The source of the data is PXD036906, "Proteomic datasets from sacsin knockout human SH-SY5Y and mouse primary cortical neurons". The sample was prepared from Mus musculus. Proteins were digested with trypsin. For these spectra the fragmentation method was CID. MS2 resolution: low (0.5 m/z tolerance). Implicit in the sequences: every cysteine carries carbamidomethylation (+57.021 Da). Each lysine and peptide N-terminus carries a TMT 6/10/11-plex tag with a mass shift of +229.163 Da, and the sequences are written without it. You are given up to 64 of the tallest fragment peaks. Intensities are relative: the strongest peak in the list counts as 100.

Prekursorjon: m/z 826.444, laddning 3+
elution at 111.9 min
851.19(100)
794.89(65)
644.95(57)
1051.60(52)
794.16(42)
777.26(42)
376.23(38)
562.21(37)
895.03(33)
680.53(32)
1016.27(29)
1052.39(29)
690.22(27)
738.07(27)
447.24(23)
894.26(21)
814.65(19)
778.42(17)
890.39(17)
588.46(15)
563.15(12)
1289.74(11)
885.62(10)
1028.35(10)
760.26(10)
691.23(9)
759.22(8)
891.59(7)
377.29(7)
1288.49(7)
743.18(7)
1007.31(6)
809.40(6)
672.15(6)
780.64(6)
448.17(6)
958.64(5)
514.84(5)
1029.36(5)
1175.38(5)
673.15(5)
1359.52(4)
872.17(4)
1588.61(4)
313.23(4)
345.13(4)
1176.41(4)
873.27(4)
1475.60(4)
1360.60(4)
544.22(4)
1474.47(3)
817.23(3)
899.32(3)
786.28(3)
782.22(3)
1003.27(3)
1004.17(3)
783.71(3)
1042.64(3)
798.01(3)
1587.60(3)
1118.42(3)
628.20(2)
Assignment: DPSQELEFIADILSQDAK, 0.99
Formula: C104[13C]8H179N23[15N]2O37
Explained intensity: 76%
Protein match: Protein farnesyltransferase/geranylgeranyltransferase type-1 subunit alpha (Fnta, Q61239)
Position in protein: 181-198
Precursor neutral mass: 2476.310 Da
Order taken from the database: P2-E5
What each peak is:
851.19(100) [b(13)++]
794.89(65) [b(12)++]
644.95(57) [b(9)++]
1051.60(52) [b(17)++]
794.16(42) [unknown]
777.26(42) [y(5)+]
376.23(38) [y(1)+]
562.21(37) [y(3)+]
895.03(33) [unknown]
680.53(32) [b(10)++]
1016.27(29) [b(16)++]
1052.39(29) [unknown]
690.22(27) [y(4)+]
738.07(27) [b(11)++]
447.24(23) [y(2)+]
894.26(21) [b(14)++]
814.65(19) [unknown]
778.42(17) [y(5)+ isotope]
890.39(17) [y(6)+]
588.46(15) [b(8)++]
563.15(12) [y(3)+ isotope]
1289.74(11) [unknown]
885.62(10) [b(14)-H2O++]
1028.35(10) [b(7)+]
760.26(10) [y(5)-NH3+]
691.23(9) [y(4)+ isotope]
759.22(8) [y(5)-H2O+]
891.59(7) [unknown]
377.29(7) [y(1)+ isotope]
1288.49(7) [b(9)+]
743.18(7) [unknown]
1007.31(6) [unknown]
809.40(6) [unknown]
672.15(6) [unknown]
780.64(6) [unknown]
448.17(6) [y(2)+ isotope]
958.64(5) [unknown]
514.84(5) [unknown]
1029.36(5) [b(7)+ isotope]
1175.38(5) [b(8)+]
673.15(5) [unknown]
1359.52(4) [b(10)+]
872.17(4) [unknown]
1588.61(4) [unknown]
313.23(4) [unknown]
345.13(4) [b(1)+]
1176.41(4) [b(8)+ isotope]
873.27(4) [unknown]
1475.60(4) [b(11)+ isotope]
1360.60(4) [b(10)+ isotope]
544.22(4) [y(3)-H2O+]
1474.47(3) [b(11)+]
817.23(3) [unknown]
899.32(3) [b(6)+]
786.28(3) [b(5)+]
782.22(3) [unknown]
1003.27(3) [unknown]
1004.17(3) [unknown]
783.71(3) [unknown]
1042.64(3) [unknown]
798.01(3) [unknown]
1587.60(3) [b(12)+]
1118.42(3) [y(8)+]
628.20(2) [unknown]